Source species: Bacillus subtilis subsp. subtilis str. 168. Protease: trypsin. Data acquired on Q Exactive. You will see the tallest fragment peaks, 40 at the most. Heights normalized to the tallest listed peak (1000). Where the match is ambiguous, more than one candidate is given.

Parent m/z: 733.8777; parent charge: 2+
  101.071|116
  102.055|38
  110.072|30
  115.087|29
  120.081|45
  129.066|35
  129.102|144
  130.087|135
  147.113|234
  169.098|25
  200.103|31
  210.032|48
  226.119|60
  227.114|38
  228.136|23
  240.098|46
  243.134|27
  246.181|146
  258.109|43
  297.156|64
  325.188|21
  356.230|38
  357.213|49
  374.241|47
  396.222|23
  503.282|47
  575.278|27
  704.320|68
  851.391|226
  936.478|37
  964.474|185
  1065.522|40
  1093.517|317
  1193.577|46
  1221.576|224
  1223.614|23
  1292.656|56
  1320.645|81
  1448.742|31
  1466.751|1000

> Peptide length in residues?
Peptide length = 12 residues.

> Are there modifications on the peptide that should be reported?
No, nothing to report.

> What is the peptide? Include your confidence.
SRTTEEFLEQVK (confident)

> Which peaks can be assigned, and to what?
[(1466.751, "p"), (1093.517, "b9"), (147.113, "y1"), (851.391, "b7"), (1221.576, "b10"), (964.474, "b8"), (246.181, "y2"), (129.102, "y1-H2O"), (130.087, "y1-NH3"), (101.071, "imm(Q)"), (1320.645, "b11"), (704.320, "b6"), (1292.656, "a11"), (357.213, "y3-NH3"), (503.282, "y4"), (374.241, "y3"), (240.098, "internal EQ-H2O"), (1193.577, "a10"), (120.081, "imm(F)"), (258.109, "internal EQ"), (1065.522, "a9"), (356.230, "y3-H2O"), (227.114, "b2-NH3"), (102.055, "imm(E)"), (936.478, "a8"), (243.134, "internal LE"), (575.278, "b5"), (228.136, "internal QV"), (1223.614, "y10")]